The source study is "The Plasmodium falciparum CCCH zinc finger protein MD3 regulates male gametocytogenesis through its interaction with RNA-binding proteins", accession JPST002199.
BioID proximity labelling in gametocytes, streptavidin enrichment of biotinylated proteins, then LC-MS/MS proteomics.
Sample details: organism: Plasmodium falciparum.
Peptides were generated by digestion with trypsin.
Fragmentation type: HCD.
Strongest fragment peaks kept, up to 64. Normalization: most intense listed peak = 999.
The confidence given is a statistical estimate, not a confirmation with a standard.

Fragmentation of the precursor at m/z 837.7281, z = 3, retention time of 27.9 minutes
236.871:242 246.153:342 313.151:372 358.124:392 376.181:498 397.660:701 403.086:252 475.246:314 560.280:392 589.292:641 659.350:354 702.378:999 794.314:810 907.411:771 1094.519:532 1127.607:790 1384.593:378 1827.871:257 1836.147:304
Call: NAHNNNEISSSTDPTNIINVNDK
Estimated probability: 90%
Mods: none; Formula: C101H163N33O42; Calculated monoisotopic mass: 2510.1633 Da; Precursor mass error: -0.3 ppm; Backbone bonds with an ion: 7 of 22; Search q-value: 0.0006; Order not fixed by the main ion series: N1-E7, S9-D13, P14-I17, N21-K23
Fragment assignments:
702.378: y6
794.314: b7
1127.607: y10
907.411: b8
397.660: b7++
589.292: y5
376.181: y3
1384.593: b13
313.151: internal-PTN
475.246: y4